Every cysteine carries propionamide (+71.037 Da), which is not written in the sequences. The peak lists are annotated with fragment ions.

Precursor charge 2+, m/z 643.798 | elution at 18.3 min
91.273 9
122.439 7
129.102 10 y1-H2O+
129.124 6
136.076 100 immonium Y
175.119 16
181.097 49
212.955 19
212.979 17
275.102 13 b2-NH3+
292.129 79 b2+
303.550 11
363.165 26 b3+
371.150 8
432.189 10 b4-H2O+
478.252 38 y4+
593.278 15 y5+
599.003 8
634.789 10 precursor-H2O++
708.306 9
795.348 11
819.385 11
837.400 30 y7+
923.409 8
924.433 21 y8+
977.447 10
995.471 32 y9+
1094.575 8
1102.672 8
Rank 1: YQASPFN[Deamidated]HGHK
Est. probability: 0.99
Modified residues: deamidation on N7
Molecular formula: C58H79N17O17
Calculated monoisotopic mass: 1285.5840 Da
Intensity explained: 64%
Bonds covered: 5 of 10
From protein: Delta-1-pyrroline-5-carboxylate dehydrogenase, mitochondrial (ALDH4A1, A7YWE4)
Position in protein: 80-90
Protein's organism: Bos taurus

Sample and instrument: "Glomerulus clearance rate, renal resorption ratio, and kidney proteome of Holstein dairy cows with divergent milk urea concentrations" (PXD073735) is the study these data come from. Organism: Bos taurus. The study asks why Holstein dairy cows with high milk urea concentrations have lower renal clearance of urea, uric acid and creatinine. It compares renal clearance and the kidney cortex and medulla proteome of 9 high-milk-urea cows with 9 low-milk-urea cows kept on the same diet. Conditions of this sample: strain: German Holstein; material: kidney cortex and medulla; medium: total mixed ration, 15% crude protein. The digestion used trypsin. Spectra were acquired on Q Exactive HF.